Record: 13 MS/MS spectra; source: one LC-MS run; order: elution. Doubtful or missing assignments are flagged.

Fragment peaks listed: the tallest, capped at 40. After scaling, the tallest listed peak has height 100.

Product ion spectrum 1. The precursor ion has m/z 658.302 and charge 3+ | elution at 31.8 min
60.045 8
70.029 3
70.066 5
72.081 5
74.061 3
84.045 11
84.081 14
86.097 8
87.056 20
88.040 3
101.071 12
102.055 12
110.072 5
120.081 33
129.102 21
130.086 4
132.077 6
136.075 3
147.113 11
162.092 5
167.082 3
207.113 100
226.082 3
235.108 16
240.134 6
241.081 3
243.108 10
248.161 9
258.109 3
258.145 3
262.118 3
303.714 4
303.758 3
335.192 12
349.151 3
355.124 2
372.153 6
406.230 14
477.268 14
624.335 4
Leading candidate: SFNQEKQEEDNFAASTK
Conf.: 0.99
Modifications: none; Chemical formula: C83H125N23O33; Bond coverage: 8 of 16
Labelled peaks: 60.045 -> a1; 74.061 -> y1²⁺; 84.045 -> immonium E-H2O; 84.081 -> immonium K-NH3; 87.056 -> immonium N; 88.040 -> immonium D; 101.071 -> immonium Q; 102.055 -> immonium E; 120.081 -> immonium F; 129.102 -> y1-H2O; 130.086 -> y1-NH3; 147.113 -> y1; 207.113 -> a2; 235.108 -> b2; 240.134 -> int(EK-H2O); 243.108 -> int(NQ); 248.161 -> y2; 258.109 -> int(QE); 258.145 -> int(EK); 262.118 -> int(FN); 335.192 -> y3; 349.151 -> b3; 372.153 -> int(NQE); 406.230 -> y4; 477.268 -> y5; 624.335 -> y6

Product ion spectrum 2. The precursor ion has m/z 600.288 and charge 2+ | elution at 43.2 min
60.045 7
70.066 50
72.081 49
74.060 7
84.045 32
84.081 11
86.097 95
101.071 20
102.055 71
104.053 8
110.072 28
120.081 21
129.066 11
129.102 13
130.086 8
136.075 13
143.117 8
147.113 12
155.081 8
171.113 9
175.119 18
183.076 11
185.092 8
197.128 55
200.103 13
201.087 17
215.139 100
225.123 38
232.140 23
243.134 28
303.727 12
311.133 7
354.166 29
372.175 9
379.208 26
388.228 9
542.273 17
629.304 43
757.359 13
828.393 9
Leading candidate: ELEAQSYFGR
Conf.: 0.99
Modifications: none; Chemical formula: C53H78N14O18; Bond coverage: 8 of 9
Labelled peaks: 60.045 -> immonium S; 84.045 -> immonium E-H2O; 86.097 -> immonium L/I; 101.071 -> immonium Q; 102.055 -> a1; 120.081 -> immonium F; 136.075 -> immonium Y; 175.119 -> y1; 183.076 -> int(EA-H2O); 200.103 -> int(AQ); 201.087 -> int(EA); 215.139 -> a2; 225.123 -> b2-H2O; 232.140 -> y2; 243.134 -> b2; 354.166 -> b3-H2O; 372.175 -> b3; 379.208 -> y3; 542.273 -> y4; 629.304 -> y5; 757.359 -> y6; 828.393 -> y7

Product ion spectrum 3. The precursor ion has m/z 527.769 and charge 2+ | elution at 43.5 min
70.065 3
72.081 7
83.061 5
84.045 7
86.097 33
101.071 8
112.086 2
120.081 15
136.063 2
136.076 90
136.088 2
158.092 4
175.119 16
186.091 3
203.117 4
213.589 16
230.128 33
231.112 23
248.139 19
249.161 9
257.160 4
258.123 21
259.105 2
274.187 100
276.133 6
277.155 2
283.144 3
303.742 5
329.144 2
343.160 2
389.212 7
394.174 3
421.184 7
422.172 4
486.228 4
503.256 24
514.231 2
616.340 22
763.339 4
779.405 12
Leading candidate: QFYLNDVR
Conf.: 0.99
Modifications: none; Chemical formula: C48H71N13O14; Bond coverage: 6 of 7
Labelled peaks: 72.081 -> immonium V; 84.045 -> immonium Q-NH3; 86.097 -> immonium L/I; 101.071 -> a1; 112.086 -> immonium R-NH3; 120.081 -> immonium F; 136.076 -> immonium Y; 158.092 -> y1-NH3; 175.119 -> y1; 248.139 -> a2; 249.161 -> int(YL-CO); 257.160 -> y2-NH3; 258.123 -> b2-H2O; 259.105 -> b2-NH3; 274.187 -> y2; 276.133 -> b2; 277.155 -> int(YL); 329.144 -> int(NDV); 343.160 -> int(LND); 389.212 -> y3; 421.184 -> b3-H2O; 422.172 -> b3-NH3; 486.228 -> y4-NH3; 503.256 -> y4; 616.340 -> y5; 763.339 -> b6-H2O; 779.405 -> y6

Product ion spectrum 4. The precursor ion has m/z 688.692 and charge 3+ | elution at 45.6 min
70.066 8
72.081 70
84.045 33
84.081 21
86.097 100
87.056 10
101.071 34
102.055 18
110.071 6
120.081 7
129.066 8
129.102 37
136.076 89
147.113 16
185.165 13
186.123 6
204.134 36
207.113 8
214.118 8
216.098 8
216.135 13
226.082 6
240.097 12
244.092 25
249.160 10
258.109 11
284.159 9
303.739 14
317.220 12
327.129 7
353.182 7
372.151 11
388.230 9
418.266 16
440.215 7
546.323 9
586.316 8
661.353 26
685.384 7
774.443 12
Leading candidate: SKEQLVNEQAYLDQTLGK
Conf.: 0.99
Modifications: none; Chemical formula: C89H146N24O32; Bond coverage: 10 of 17
Labelled peaks: 72.081 -> immonium V; 84.045 -> immonium E-H2O; 84.081 -> immonium K-NH3; 86.097 -> immonium L/I; 87.056 -> immonium N; 101.071 -> immonium Q; 102.055 -> immonium E; 129.102 -> y1-H2O; 136.076 -> immonium Y; 147.113 -> y1; 186.123 -> y2-H2O; 204.134 -> y2; 214.118 -> int(VN); 216.098 -> int(NE-CO); 216.135 -> b2; 226.082 -> int(NE-H2O); 240.097 -> int(EQ-H2O); 244.092 -> int(NE); 258.109 -> int(EQ); 317.220 -> y3; 372.151 -> int(NEQ); 418.266 -> y4; 546.323 -> y5; 586.316 -> b5; 661.353 -> y6; 685.384 -> b6; 774.443 -> y7

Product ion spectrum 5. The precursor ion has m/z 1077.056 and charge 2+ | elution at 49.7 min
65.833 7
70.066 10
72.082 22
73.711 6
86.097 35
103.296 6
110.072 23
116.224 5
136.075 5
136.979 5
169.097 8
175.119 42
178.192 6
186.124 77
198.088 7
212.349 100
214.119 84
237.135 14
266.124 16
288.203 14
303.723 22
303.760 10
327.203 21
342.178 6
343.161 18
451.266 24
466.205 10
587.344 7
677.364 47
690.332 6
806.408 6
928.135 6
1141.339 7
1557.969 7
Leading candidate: NVIGGDVHQAGSLVEPEYLR
Conf.: 0.90
Modifications: none; Chemical formula: C94H149N27O31; Bond coverage: 7 of 19
Labelled peaks: 70.066 -> immonium P; 72.082 -> immonium V; 86.097 -> immonium L/I; 110.072 -> immonium H; 136.075 -> immonium Y; 175.119 -> y1; 186.124 -> a2; 214.119 -> b2; 237.135 -> int(VH); 266.124 -> int(HQ); 288.203 -> y2; 327.203 -> b3; 343.161 -> int(IGGD); 451.266 -> y3; 677.364 -> y5; 806.408 -> y6

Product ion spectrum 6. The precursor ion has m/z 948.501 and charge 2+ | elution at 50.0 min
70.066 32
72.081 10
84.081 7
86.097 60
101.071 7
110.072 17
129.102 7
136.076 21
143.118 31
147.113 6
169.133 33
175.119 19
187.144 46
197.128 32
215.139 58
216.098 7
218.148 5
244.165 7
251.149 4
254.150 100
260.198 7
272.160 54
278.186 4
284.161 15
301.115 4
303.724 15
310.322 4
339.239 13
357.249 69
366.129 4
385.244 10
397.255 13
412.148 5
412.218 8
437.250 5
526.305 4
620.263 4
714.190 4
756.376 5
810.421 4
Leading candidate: LTGIPVSQMGASDIEHLK
Conf.: 0.90
Modifications: none; Chemical formula: C82H138N22O27S; Bond coverage: 7 of 17
Labelled peaks: 70.066 -> immonium P; 72.081 -> immonium V; 84.081 -> immonium K-NH3; 86.097 -> immonium L/I; 101.071 -> immonium Q; 110.072 -> immonium H; 129.102 -> y1-H2O; 147.113 -> y1; 187.144 -> a2; 197.128 -> b2-H2O; 215.139 -> b2; 216.098 -> int(SQ); 244.165 -> a3; 251.149 -> int(HL); 254.150 -> b3-H2O; 260.198 -> y2; 272.160 -> b3; 284.161 -> int(PVS); 357.249 -> a4; 385.244 -> b4; 397.255 -> y3; 412.218 -> int(PVSQ); 526.305 -> y4; 756.376 -> y14²⁺

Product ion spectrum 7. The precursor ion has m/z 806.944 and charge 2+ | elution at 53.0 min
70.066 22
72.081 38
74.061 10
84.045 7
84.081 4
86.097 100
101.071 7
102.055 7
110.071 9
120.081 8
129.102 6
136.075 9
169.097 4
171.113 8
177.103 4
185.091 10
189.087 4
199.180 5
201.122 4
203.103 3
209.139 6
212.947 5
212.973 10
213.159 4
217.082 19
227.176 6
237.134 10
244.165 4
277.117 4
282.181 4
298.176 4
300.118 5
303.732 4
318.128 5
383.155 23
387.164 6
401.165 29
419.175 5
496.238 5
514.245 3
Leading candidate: SETTIPTIQIVDAPK
Conf.: 0.90
Modifications: none; Chemical formula: C71H121N17O25; Bond coverage: 4 of 14
Labelled peaks: 70.066 -> immonium P; 72.081 -> immonium V; 74.061 -> immonium T; 84.045 -> immonium E-H2O; 84.081 -> immonium K-NH3; 86.097 -> immonium L/I; 101.071 -> immonium Q; 102.055 -> immonium E; 129.102 -> y1-H2O; 169.097 -> int(AP); 185.091 -> int(TT-H2O); 189.087 -> a2; 203.103 -> int(TT); 213.159 -> int(IV); 217.082 -> b2; 244.165 -> y2; 298.176 -> y3-NH3; 300.118 -> b3-H2O; 318.128 -> b3; 401.165 -> b4-H2O; 419.175 -> b4; 514.245 -> b5-H2O

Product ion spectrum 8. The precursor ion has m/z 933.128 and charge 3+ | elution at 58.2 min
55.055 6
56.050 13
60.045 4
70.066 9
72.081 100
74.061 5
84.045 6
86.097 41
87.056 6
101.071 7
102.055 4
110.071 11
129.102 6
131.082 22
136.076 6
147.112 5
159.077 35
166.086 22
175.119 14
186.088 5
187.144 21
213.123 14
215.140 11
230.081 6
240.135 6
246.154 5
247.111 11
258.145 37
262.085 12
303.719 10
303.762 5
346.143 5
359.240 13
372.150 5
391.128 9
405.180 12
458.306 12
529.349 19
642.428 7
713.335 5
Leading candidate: SAVM(+15.99)NEQINLGHDLTEEEELAVLAR
Conf.: 0.90
Modifications: oxidation on M4; Chemical formula: C117H193N33O44S; Bond coverage: 9 of 24
Labelled peaks: 60.045 -> a1; 72.081 -> immonium V; 74.061 -> immonium T; 84.045 -> immonium E-H2O; 86.097 -> immonium L/I; 87.056 -> immonium N; 101.071 -> immonium Q; 102.055 -> immonium E; 110.071 -> immonium H; 131.082 -> a2; 159.077 -> b2; 175.119 -> y1; 187.144 -> int(LT-CO); 215.140 -> int(LT); 240.135 -> b3-H2O; 246.154 -> y2; 247.111 -> int(VM(+15.99)); 258.145 -> b3; 262.085 -> int(M(+15.99)N); 359.240 -> y3; 372.150 -> int(NEQ); 391.128 -> int(M(+15.99)NE); 405.180 -> b4; 458.306 -> y4; 529.349 -> y5; 642.428 -> y6

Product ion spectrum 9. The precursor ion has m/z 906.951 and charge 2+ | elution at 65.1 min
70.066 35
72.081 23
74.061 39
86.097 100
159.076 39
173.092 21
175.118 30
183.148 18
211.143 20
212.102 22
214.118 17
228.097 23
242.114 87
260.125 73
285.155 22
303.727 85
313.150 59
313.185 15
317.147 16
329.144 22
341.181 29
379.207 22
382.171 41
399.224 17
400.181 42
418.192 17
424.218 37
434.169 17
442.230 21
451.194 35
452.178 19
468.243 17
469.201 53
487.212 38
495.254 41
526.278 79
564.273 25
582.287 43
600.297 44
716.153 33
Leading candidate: TGTASSLPLMVNDFGFR
Conf.: 0.90
Modifications: none; Chemical formula: C80H125N21O25S; Bond coverage: 6 of 16
Labelled peaks: 70.066 -> immonium P; 72.081 -> immonium V; 74.061 -> a1; 86.097 -> immonium L/I; 159.076 -> b2; 173.092 -> int(TA); 175.118 -> y1; 183.148 -> int(LP-CO); 211.143 -> int(LP); 214.118 -> int(VN); 242.114 -> b3-H2O; 260.125 -> b3; 313.150 -> b4-H2O; 317.147 -> int(GTAS); 329.144 -> int(VND); 379.207 -> y3; 400.181 -> b5-H2O; 418.192 -> b5; 434.169 -> int(NDFG); 487.212 -> b6-H2O; 526.278 -> y4; 600.297 -> b7-H2O

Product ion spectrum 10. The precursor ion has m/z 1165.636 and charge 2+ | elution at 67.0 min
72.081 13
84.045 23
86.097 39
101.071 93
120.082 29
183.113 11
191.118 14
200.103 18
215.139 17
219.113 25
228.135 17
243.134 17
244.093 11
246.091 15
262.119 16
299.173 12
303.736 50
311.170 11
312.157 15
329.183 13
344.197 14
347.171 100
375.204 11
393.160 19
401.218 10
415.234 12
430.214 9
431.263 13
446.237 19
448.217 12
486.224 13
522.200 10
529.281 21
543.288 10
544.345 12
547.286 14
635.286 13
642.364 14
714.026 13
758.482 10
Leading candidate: FAQVTINEPSTAEAITILNGIK
Conf.: 0.90
Modifications: none; Chemical formula: C104H172N26O34; Bond coverage: 7 of 21
Labelled peaks: 72.081 -> immonium V; 84.045 -> immonium E-H2O; 86.097 -> immonium L/I; 101.071 -> immonium Q; 120.082 -> immonium F; 191.118 -> a2; 219.113 -> b2; 299.173 -> int(AQV); 311.170 -> int(QVT-H2O); 329.183 -> int(QVT); 347.171 -> b3; 431.263 -> y4; 446.237 -> b4; 529.281 -> b5-H2O; 544.345 -> y5; 547.286 -> b5; 642.364 -> b6-H2O; 758.482 -> y7

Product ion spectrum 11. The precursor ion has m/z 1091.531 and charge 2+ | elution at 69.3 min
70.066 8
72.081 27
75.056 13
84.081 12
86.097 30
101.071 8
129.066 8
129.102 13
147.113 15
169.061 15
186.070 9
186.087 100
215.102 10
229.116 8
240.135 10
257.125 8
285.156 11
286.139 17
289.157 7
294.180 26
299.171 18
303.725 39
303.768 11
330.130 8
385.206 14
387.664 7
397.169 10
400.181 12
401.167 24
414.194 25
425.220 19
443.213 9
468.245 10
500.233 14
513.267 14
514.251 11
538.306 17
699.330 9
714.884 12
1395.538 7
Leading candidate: GQIDVDAVVMAGQSASDLMFK
Conf.: 0.90
Modifications: none; Chemical formula: C93H152N24O32S2; Bond coverage: 9 of 20
Labelled peaks: 72.081 -> immonium V; 84.081 -> immonium K-NH3; 86.097 -> immonium L/I; 101.071 -> immonium Q; 129.066 -> int(AG); 129.102 -> y1-H2O; 147.113 -> y1; 169.061 -> b2-NH3; 186.087 -> b2; 215.102 -> int(DV); 229.116 -> int(ID); 257.125 -> int(AGQ); 286.139 -> int(VDA); 294.180 -> y2; 299.171 -> b3; 330.130 -> int(DVD); 385.206 -> int(VDAV); 397.169 -> b4-NH3; 401.167 -> int(DVDA); 414.194 -> b4; 425.220 -> y3; 443.213 -> int(IDVD); 513.267 -> b5; 538.306 -> y4; 699.330 -> b7

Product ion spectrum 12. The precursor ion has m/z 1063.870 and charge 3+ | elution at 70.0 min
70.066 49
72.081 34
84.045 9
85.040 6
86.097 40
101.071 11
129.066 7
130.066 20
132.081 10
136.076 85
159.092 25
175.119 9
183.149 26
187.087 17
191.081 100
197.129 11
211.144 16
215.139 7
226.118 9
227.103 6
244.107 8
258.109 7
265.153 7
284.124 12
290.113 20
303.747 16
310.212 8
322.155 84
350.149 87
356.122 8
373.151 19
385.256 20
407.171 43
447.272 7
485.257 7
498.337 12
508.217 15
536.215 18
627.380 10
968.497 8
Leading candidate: YWGEPIPVIHWEDGTQTLVPEDELPLR
Conf.: 0.90
Modifications: none; Chemical formula: C148H217N35O44; Bond coverage: 8 of 26
Labelled peaks: 70.066 -> immonium P; 72.081 -> immonium V; 84.045 -> immonium E-H2O; 86.097 -> immonium L/I; 101.071 -> immonium Q; 136.076 -> immonium Y; 159.092 -> immonium W; 175.119 -> y1; 183.149 -> int(PI-CO); 197.129 -> int(PV); 211.144 -> int(PI); 215.139 -> int(TL); 227.103 -> int(EP); 244.107 -> int(WG); 284.124 -> int(GEP); 310.212 -> int(IPV); 322.155 -> a2; 350.149 -> b2; 373.151 -> int(WGE); 385.256 -> y3; 407.171 -> b3; 447.272 -> int(PVIH); 498.337 -> y4; 508.217 -> a4; 536.215 -> b4; 627.380 -> y5; 968.497 -> y8

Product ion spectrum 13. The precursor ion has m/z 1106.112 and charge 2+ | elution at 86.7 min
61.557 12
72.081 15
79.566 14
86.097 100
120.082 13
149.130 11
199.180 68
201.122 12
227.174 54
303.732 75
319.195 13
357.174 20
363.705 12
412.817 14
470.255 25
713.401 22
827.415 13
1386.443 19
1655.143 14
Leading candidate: IIAGDLDEIIDALVLAEQTAK
Conf.: 0.60
Labelled peaks: 72.081 -> immonium V; 86.097 -> immonium L/I; 199.180 -> a2; 201.122 -> y2-NH3; 227.174 -> b2; 319.195 -> y3; 357.174 -> int(IAGD); 470.255 -> b5; 827.415 -> b8

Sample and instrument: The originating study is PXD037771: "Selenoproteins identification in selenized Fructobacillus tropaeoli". Sample: Fructobacillus tropaeoli. Sample conditions: strain: CRL 2034; material: cell-free extract; medium: MRSf; time: 24 h growth; extract: size-exclusion chromatography selenium peak fraction, trypsin digest. Peptides were generated by digestion with trypsin. Which instrument and fragmentation? Q Exactive HF and HCD.